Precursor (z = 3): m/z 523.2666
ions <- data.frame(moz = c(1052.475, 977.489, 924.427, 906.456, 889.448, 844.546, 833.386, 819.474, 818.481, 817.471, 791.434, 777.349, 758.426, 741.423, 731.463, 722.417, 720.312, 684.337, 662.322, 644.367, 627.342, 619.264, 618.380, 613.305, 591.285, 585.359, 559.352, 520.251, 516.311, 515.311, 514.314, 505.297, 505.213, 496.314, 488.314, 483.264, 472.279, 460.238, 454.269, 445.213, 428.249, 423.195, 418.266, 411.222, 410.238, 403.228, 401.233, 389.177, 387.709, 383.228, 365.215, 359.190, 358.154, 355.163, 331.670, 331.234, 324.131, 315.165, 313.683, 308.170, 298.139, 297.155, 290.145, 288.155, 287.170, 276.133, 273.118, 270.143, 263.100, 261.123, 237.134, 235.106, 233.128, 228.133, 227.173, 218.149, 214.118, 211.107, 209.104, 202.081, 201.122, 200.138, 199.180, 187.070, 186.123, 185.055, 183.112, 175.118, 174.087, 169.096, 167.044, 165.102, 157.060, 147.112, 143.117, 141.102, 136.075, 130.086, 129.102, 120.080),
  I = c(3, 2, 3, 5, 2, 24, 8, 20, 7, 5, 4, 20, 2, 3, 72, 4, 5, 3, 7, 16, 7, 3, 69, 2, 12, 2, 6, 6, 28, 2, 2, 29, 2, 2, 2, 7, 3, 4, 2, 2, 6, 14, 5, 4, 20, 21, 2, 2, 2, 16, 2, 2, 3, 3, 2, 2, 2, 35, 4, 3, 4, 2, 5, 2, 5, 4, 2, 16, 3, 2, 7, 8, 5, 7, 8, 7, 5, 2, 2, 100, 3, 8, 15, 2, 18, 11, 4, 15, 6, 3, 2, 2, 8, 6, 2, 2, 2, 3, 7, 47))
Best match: VHADPAADFQILDR
Confidence in the match: 0.99
PTMs: none | Theoretical neutral mass: 1566.7791 Da | Matched intensity: 27% | Source protein: 5'-3' exoribonuclease 1 (xrn-1, Q9BHK7) | Protein's organism: Caenorhabditis elegans
Assigned peaks: immonium F at 120.080, y_4+ at 516.311, y_3+ at 403.228, b_8+ at 777.349, y_5+ at 644.367, y_1+ at 175.118, b_4+ at 423.195, b_6+ at 591.285, b_7+ at 662.322, y_5-NH3+ at 627.342, b_2+ at 237.134, b_5+ at 520.251, y_2+ at 290.145, y_7+ at 906.456, y_6+ at 791.434, y_5-H2O++ at 313.683, b_10+ at 1052.475, b_9+ at 924.427, b_3+ at 308.170, int ADPA at 355.163, int HAD at 324.131, b_8++ at 389.177, y_8+ at 977.489, y_2-NH3+ at 273.118, b_7++ at 331.670, y_6-NH3++ at 387.709, y_7-NH3+ at 889.448

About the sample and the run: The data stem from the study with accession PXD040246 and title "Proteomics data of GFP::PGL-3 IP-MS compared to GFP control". Source species: Caenorhabditis elegans. Sample details: material: embryos; treatment: heat stress (26 °C); extract: GFP-Trap immunoprecipitation. Digestion enzyme: trypsin. The spectra come from Orbitrap Exploris 480, and fragmentation was by HCD.